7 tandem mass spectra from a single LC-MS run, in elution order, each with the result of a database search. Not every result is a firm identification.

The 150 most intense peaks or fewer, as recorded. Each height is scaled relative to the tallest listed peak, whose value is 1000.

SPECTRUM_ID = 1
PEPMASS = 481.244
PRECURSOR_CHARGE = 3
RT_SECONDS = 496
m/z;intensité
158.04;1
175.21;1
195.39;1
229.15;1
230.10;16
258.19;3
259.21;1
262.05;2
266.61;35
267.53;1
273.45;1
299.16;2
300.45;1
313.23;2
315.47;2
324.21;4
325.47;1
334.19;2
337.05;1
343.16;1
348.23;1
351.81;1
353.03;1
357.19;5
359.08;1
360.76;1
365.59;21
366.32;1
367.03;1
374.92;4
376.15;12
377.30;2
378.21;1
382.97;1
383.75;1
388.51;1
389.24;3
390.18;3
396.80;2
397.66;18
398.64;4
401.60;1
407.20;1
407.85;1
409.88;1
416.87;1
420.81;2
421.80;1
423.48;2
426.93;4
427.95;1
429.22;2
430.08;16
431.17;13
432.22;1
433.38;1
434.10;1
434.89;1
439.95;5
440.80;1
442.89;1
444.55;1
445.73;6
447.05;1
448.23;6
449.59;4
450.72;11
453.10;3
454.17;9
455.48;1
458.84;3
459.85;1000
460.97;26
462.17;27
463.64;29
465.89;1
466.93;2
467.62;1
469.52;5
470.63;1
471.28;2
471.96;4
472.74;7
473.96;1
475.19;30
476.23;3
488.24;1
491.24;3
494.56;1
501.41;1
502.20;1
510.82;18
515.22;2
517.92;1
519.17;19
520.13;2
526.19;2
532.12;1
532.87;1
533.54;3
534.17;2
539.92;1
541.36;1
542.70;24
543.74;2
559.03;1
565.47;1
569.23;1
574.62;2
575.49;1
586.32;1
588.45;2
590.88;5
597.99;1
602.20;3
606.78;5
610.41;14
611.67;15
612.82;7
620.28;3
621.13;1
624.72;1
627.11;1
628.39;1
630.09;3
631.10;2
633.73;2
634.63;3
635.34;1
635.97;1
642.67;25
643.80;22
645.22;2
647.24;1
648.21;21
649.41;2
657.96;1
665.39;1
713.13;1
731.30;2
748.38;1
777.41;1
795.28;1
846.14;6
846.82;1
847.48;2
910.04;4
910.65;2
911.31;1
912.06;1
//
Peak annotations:
* 266.61 = y2++
* 462.17 = y5++
* 648.21 = b3
* 475.19 = precursor-H2O+++
Top candidate: (tmt)-C(cam)EEM(ox)DRK(tmt)
Assignment confidence: probable
PTMs: a TMT 6/10/11-plex tag on the N-terminus, carbamidomethylation on C1, oxidation on M4 and a TMT 6/10/11-plex tag on K7
Calculated mass: 1440.7107 Da

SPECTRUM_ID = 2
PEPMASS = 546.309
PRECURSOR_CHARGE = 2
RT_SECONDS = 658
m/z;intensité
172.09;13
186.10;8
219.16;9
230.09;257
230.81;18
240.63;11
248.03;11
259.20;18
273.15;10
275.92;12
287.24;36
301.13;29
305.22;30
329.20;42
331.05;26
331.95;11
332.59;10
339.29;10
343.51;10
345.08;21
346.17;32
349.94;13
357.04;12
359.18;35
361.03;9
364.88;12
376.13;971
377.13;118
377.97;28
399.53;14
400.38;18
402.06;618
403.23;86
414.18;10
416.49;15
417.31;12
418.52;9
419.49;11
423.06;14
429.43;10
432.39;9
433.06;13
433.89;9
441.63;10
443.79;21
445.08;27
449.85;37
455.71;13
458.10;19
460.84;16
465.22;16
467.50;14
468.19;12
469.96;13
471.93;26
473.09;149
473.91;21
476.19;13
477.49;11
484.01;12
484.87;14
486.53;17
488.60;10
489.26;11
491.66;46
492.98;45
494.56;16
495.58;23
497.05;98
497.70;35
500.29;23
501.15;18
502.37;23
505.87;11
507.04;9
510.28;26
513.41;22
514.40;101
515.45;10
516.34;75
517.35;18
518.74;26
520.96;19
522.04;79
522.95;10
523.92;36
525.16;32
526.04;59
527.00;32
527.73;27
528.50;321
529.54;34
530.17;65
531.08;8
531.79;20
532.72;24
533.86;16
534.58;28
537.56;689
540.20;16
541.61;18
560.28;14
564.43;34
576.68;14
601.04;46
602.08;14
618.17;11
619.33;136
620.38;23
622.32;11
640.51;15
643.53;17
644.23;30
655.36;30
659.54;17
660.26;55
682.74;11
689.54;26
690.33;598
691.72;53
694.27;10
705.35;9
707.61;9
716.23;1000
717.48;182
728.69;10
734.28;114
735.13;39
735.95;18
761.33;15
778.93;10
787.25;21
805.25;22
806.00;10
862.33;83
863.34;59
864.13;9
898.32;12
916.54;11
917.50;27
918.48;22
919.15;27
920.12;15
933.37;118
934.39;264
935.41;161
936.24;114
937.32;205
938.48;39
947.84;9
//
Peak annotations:
* 376.13 = y1
* 619.33 = y4
* 690.33 = y5
* 805.25 = y6
* 402.06 = b2
* 473.09 = b3
* 716.23 = b6
* 359.18 = y1-NH3
* 530.17 = y3-H2O
* 787.25 = y6-H2O
* 445.08 = a3
* 537.56 = precursor-H2O++
* 377.13 = y1 13C
* 473.91 = b3 13C
* 531.08 = y3-H2O 13C
* 620.38 = y4 13C
Top candidate: (tmt)-GDAAGDK(tmt)
Assignment confidence: likely

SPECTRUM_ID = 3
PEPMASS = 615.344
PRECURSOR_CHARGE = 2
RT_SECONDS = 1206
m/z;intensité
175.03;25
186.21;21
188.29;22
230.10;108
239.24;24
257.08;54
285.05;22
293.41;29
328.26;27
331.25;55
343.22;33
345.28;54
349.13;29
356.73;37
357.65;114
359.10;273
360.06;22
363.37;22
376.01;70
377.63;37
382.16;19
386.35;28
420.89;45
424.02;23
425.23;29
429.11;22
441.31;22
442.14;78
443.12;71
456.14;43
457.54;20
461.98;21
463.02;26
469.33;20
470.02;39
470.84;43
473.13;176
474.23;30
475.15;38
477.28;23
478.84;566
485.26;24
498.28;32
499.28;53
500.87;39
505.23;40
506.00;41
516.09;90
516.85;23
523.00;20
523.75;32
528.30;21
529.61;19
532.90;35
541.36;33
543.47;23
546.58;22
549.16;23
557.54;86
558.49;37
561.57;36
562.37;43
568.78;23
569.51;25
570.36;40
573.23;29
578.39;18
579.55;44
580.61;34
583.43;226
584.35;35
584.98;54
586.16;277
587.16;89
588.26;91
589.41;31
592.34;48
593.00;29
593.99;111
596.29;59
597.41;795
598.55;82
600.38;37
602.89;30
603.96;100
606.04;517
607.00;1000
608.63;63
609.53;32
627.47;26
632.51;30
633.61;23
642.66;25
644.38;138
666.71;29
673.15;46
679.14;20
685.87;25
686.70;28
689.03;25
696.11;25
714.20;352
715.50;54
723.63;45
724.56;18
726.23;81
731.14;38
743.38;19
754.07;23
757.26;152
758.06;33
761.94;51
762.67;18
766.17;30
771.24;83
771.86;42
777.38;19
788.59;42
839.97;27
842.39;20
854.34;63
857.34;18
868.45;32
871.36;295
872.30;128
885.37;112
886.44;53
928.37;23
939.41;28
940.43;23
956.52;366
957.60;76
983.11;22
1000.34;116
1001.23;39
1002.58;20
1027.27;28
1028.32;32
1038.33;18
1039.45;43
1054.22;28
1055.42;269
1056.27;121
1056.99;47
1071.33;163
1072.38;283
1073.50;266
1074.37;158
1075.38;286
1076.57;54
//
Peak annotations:
* 175.03 = y1
* 230.10 = y4++
* 516.09 = y5
* 644.38 = y6
* 757.26 = y7
* 871.36 = y8
* 359.10 = b1
* 473.13 = b2
* 586.16 = b3
* 714.20 = b4
* 771.24 = b5
* 885.37 = b6
* 956.52 = b7
* 1055.42 = b8
* 257.08 = y2-NH3
* 442.14 = y4-NH3
* 854.34 = y8-NH3
* 456.14 = b2-NH3
* 606.04 = precursor-H2O++
* 360.06 = b1 13C
* 474.23 = b2 13C
* 587.16 = b3 13C
* 872.30 = y8 13C
* 886.44 = b6 13C
* 957.60 = b7 13C
* 1056.27 = b8 13C
Top candidate: (tmt)-ENLQGNAVR
Assignment confidence: confident
PTMs: a TMT 6/10/11-plex tag on the N-terminus
Calculated mass: 1228.6727 Da
Protein match: Ethanolamine-phosphate phospho-lyase (Etnppl, Q8BWU8)
Residues: 330-338

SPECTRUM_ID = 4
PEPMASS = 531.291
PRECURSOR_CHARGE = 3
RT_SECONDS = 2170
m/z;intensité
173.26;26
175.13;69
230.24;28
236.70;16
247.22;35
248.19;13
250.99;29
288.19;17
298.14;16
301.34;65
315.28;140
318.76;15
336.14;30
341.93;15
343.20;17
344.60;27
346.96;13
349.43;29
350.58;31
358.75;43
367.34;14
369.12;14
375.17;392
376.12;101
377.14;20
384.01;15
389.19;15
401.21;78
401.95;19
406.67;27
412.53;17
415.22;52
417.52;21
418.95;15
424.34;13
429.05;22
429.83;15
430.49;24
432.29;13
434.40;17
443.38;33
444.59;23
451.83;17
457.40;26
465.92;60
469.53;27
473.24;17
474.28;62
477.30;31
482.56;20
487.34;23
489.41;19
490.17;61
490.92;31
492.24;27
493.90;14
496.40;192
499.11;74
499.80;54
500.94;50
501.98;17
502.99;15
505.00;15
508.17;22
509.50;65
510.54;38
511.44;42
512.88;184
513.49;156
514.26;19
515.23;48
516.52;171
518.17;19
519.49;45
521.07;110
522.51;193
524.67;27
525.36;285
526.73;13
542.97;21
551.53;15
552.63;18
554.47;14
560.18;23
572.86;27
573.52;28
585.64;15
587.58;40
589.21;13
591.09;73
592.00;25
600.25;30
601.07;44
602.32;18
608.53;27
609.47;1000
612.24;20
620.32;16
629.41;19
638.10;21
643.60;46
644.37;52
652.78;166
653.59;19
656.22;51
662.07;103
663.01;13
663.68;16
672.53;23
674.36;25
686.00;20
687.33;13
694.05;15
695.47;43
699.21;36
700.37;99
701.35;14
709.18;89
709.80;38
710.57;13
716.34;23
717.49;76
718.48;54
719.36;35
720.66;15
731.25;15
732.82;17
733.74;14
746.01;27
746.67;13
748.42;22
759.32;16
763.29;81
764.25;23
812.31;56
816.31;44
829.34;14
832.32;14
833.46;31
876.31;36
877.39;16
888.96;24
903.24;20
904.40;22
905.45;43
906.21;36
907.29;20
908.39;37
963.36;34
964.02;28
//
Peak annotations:
* 175.13 = y1
* 375.17 = y3
* 490.17 = y4
* 662.07 = y6
* 763.29 = y7
* 876.31 = y8
* 963.36 = y9
* 315.28 = b3++
* 716.34 = b4
* 609.47 = b9++
* 652.78 = b10++
* 709.18 = b11++
* 700.37 = b11-H2O++
* 525.36 = precursor-H2O+++
* 376.12 = y3 13C
* 663.01 = y6 13C
* 764.25 = y7 13C
* 877.39 = y8 13C
Top candidate: (tmt)-RNESLTATDSLR
Assignment confidence: confident
PTMs: a TMT 6/10/11-plex tag on the N-terminus
Calculated mass: 1590.8528 Da
Protein match: SH3 and PX domain-containing protein 2A (Sh3pxd2a, O89032)
Residues: 990-1001

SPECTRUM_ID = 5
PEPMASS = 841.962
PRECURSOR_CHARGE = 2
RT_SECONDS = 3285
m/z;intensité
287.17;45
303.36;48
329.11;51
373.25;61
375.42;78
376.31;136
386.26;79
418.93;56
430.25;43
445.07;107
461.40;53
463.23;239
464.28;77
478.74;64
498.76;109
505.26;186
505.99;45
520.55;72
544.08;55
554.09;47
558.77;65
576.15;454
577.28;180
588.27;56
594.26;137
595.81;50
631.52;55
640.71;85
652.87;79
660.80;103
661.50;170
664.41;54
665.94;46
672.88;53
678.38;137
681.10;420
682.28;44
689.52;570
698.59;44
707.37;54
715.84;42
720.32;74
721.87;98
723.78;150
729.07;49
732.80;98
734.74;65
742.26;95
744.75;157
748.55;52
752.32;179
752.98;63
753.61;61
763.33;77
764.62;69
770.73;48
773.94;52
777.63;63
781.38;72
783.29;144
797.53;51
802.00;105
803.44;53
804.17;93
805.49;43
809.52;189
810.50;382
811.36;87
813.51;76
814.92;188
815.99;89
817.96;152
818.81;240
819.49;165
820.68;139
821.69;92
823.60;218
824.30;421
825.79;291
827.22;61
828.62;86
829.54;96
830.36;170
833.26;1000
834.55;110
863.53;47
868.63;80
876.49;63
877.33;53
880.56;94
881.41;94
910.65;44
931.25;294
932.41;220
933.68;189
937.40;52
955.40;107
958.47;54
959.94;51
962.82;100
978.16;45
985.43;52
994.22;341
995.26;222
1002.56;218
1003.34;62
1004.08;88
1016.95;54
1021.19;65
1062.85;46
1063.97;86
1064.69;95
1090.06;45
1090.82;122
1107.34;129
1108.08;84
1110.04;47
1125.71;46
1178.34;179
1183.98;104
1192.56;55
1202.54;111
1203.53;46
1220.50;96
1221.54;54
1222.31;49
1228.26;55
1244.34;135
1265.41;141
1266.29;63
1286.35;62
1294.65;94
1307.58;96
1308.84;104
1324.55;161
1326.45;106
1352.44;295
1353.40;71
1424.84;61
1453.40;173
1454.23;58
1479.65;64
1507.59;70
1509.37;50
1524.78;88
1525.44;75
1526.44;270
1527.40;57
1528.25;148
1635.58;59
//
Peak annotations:
* 376.31 = y1
* 463.23 = y2
* 594.26 = y3
* 681.10 = y4
* 752.32 = y5
* 880.56 = y6
* 994.22 = y7
* 1107.34 = y8
* 1178.34 = y9
* 1265.41 = y10
* 1352.44 = y11
* 505.26 = b3
* 576.15 = b4
* 689.52 = b5
* 803.44 = b6
* 931.25 = b7
* 1002.56 = b8
* 1220.50 = b10
* 1307.58 = b11
* 445.07 = y2-H2O
* 985.43 = b8-NH3
* 1202.54 = b10-H2O
* 833.26 = precursor-H2O++
* 464.28 = y2 13C
* 577.28 = b4 13C
* 682.28 = y4 13C
* 932.41 = b7 13C
* 995.26 = y7 13C
* 1221.54 = b10 13C
* 1266.29 = y10 13C
* 1353.40 = y11 13C
Top candidate: (tmt)-TSSAINQASMSK(tmt)
Assignment confidence: confident
PTMs: a TMT 6/10/11-plex tag on the N-terminus and a TMT 6/10/11-plex tag on K12
Calculated mass: 1681.9075 Da
Protein match: Junctional cadherin 5-associated protein (Jcad, Q5DTX6)
Residues: 766-777

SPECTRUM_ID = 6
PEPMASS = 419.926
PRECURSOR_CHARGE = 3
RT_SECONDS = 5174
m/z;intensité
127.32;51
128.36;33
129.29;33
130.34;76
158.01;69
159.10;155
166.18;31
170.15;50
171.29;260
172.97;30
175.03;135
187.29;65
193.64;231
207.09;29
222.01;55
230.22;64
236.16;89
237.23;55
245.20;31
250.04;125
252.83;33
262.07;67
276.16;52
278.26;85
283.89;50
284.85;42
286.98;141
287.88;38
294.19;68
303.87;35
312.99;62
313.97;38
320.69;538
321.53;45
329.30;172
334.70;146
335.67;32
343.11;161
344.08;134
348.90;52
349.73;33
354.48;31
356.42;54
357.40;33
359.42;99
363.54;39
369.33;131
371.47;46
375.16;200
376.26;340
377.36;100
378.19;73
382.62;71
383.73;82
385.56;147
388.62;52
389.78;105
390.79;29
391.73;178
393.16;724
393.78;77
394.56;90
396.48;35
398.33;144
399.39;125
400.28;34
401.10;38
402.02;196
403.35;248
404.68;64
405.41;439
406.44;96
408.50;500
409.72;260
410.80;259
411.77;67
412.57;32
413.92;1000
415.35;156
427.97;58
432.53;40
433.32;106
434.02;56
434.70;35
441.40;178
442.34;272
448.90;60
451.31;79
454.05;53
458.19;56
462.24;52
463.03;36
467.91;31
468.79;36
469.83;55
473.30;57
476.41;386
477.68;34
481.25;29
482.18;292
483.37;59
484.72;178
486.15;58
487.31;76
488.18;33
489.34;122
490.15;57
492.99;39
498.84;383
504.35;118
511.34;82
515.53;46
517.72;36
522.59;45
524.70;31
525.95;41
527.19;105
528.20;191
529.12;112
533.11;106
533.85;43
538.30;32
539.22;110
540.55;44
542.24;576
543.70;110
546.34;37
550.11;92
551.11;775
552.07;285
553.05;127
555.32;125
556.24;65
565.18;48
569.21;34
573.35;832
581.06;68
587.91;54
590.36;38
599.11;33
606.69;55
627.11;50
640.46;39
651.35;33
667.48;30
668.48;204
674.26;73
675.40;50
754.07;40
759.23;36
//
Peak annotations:
* 175.03 = y1
* 375.16 = y3
* 476.41 = y4
* 573.35 = y5
* 193.64 = b1++
* 391.73 = b4++
* 442.34 = b5++
* 498.84 = b6++
* 542.24 = b7++
* 413.92 = precursor-H2O+++
* 159.10 = Imm-W
Top candidate: (tmt)-RLWPTLSR
Assignment confidence: confident
PTMs: a TMT 6/10/11-plex tag on the N-terminus
Calculated mass: 1256.7556 Da

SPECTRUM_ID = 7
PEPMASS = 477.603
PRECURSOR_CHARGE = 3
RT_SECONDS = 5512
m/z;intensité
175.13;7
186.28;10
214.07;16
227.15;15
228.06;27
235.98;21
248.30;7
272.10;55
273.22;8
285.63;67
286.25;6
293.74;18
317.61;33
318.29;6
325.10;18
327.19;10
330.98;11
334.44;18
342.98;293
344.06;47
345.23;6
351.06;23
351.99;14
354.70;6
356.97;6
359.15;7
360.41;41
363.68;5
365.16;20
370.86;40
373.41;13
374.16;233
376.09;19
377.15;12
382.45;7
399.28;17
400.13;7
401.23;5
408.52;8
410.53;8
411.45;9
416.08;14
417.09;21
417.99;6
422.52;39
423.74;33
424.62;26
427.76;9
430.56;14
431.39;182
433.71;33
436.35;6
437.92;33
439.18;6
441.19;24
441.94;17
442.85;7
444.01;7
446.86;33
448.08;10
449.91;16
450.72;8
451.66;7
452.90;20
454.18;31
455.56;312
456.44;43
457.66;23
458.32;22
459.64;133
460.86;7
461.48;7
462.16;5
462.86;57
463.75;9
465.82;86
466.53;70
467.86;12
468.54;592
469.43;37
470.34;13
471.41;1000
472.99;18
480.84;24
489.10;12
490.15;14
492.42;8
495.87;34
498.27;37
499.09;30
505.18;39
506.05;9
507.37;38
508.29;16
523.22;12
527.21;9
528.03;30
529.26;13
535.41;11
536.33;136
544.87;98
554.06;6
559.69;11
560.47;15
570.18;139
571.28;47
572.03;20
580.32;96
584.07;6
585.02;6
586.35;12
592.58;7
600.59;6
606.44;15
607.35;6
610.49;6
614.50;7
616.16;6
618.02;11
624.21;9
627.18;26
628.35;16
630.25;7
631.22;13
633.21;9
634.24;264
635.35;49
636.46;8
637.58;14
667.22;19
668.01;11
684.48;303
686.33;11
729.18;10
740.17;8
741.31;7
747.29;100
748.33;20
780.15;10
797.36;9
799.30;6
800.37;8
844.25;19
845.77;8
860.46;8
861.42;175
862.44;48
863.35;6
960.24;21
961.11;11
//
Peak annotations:
* 272.10 = y2
* 570.18 = y5
* 285.63 = y5++
* 684.48 = y6
* 505.18 = b2
* 634.24 = b3
* 747.29 = b4
* 374.16 = b4++
* 861.42 = b5
* 431.39 = b5++
* 480.84 = b6++
* 544.87 = b7++
* 580.32 = b8++
* 454.18 = y4-NH3
* 342.98 = y3 or y6++
* 506.05 = b2 13C
* 635.35 = b3 13C
* 748.33 = b4 13C
* 862.44 = b5 13C
Top candidate: (tmt)-FQELNVQAPR
Assignment confidence: confident
PTMs: a TMT 6/10/11-plex tag on the N-terminus
Calculated mass: 1429.7881 Da

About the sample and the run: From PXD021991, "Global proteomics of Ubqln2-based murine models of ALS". The study covers Homo sapiens and Mus musculus. Urea lysis, reduction/alkylation, methanol-chloroform precipitation, LysC/trypsin digestion, TMT10-plex labelling, basic-pH reversed-phase fractionation (12 fractions), nanoLC C18 with SPS-MS3 on an Orbitrap Fusion. Recorded for this sample: material: hippocampus; tmt channels: Ubqln2 knockout and wild type littermates mixed; method: TMT10-plex SPS-MS3, Orbitrap Fusion; fraction: 8. The sample was digested using trypsin. The data were collected using CID fragmentation. MS2 resolution: low (0.5 m/z tolerance).